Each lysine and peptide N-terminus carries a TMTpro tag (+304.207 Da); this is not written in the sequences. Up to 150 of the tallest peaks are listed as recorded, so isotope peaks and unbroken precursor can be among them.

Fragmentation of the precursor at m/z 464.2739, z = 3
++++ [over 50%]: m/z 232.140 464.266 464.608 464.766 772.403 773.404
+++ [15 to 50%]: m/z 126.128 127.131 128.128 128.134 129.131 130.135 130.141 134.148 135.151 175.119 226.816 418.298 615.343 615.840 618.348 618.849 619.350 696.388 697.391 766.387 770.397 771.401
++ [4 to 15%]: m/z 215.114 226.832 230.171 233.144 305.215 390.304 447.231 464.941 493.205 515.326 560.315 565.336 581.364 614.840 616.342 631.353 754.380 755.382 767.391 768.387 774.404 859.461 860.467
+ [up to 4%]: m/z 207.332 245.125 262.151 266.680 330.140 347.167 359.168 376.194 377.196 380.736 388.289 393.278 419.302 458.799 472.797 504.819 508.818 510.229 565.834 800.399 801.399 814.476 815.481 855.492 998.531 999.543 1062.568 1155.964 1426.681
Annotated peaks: 175.12 is y1 +R, 262.15 is y2 +S, 376.19 is y3 +N, 447.23 is y4 +A, 560.32 is y5 +L, 631.35 is y6 +A, 859.46 is y8 +VE, 266.68 is b2^2+ +AR, 380.74 is b4^2+ +VE, 472.80 is b6^2+ +AL, 565.34 is b8^2+ +AN, 245.13 is y2-17, 359.17 is y3-17, 215.11 is y4-18^2+, 998.53 is y9-17, 515.33 is b2-17, 814.48 is b5-17, 305.22 is whole tag, 126.13 is tag reporter, 127.13 is tag reporter, 128.13 is tag reporter, 128.13 is tag reporter, 129.13 is tag reporter, 130.14 is tag reporter, 130.14 is tag reporter, 134.15 is tag reporter, 135.15 is tag reporter, 565.83 is b8^2+ isotope, 860.47 is y8 isotope, 999.54 is y9-17 isotope
Hits: {"ARVEALANSR": "confident, 99%"}
Formula: C52[13C]7H104N18[15N]2O18
Theoretical neutral mass: 1389.8013 Da
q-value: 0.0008
Protein match: Major outer membrane protein (Bd0427, Q6MQN4)
Protein's organism: Bdellovibrio bacteriovorus
Observed mass: 1389.800 Da
Order not shown by the fragments: A1-R2, V3-E4

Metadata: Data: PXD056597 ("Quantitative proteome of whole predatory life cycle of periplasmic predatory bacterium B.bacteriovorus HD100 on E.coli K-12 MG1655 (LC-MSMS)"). Organism: Bdellovibrio bacteriovorus HD100. Conditions of this sample: strain: HD100 and K-12 MG1655; material: cell pellet; genotype: wild type; medium: Ca/HEPES buffer. Proteins were subjected to digestion with trypsin. The spectra were recorded on Orbitrap Fusion Lumos.